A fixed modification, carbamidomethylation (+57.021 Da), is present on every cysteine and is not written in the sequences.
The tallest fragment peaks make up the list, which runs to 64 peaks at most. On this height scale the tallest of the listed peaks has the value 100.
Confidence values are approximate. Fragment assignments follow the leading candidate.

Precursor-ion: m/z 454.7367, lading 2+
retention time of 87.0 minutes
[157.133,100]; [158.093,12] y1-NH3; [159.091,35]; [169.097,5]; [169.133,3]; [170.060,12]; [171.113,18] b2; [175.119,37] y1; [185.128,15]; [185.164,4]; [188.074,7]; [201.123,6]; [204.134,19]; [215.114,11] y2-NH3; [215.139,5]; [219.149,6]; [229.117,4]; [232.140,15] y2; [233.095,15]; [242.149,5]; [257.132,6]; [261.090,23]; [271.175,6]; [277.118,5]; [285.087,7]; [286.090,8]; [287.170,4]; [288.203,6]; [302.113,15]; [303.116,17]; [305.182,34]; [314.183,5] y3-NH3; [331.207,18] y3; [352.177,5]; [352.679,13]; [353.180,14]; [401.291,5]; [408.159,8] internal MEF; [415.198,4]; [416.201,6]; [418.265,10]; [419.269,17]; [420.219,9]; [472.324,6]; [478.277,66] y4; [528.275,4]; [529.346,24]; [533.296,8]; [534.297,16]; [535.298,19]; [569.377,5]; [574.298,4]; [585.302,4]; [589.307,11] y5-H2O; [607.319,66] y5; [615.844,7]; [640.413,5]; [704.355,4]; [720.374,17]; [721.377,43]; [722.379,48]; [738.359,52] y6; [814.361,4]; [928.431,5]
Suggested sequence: GLMEFVGR, very strong, 99%
PTMs: none
Formula: C40H65N11O11S
Theoretical neutral mass: 907.4586 Da
Precursor error: +0.3 ppm
Matched intensity: 32%
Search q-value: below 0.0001
Protein's organism: Ruegeria pomeroyi
Observed mass: 907.459 Da

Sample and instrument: The study's record names Alteromonas macleodii and Ruegeria pomeroyi DSS-3. The peptides result from digestion with trypsin. Source instrument: Orbitrap Fusion.